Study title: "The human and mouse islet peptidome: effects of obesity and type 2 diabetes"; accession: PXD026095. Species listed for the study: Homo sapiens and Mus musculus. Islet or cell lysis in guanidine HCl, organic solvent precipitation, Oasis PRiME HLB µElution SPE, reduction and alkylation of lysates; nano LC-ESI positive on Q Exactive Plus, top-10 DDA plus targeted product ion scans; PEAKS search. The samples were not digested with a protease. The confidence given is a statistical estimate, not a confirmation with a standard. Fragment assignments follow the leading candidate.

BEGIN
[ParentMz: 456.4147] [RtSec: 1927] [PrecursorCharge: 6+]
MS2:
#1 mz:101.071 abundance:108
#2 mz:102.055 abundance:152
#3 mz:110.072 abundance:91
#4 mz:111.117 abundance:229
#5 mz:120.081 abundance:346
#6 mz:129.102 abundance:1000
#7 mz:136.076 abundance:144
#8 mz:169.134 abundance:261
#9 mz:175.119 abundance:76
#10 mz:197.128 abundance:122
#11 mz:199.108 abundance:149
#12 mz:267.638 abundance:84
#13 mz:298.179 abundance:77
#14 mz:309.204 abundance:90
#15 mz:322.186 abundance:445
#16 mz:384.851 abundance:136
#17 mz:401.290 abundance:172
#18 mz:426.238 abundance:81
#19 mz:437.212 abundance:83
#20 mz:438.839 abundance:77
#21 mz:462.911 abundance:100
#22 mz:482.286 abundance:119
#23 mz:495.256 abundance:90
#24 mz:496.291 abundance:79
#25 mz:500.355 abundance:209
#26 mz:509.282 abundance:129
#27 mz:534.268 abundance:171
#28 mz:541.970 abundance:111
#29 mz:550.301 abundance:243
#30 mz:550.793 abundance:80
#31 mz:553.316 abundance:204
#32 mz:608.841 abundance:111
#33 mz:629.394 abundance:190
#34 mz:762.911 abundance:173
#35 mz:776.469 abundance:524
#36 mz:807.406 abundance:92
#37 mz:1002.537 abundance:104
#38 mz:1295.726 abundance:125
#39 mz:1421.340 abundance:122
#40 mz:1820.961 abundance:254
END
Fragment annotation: 101.07: Imm-Q, 102.06: Imm-E, 120.08: Imm-F, 199.11: b2-NH3, 401.29: y3, 462.91: b13+++, 496.29: y8++, 500.36: y4, 553.32: y9++, 608.84: y10-NH3++, 629.39: y5, 776.47: y6
Suggested sequence: KSGKEVKGEEKGENQNSKFEVRLL
Confidence in the match: 0.90
Could also be: nothing close
Modifications: none | Calculated monoisotopic mass: 2732.4457 Da | Error: -0.4 ppm | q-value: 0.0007 | Source protein: Secretogranin-1 (Chgb, P16014) | Order taken from the database: K1-E13, N14-Q15, S17-K18, R22-L24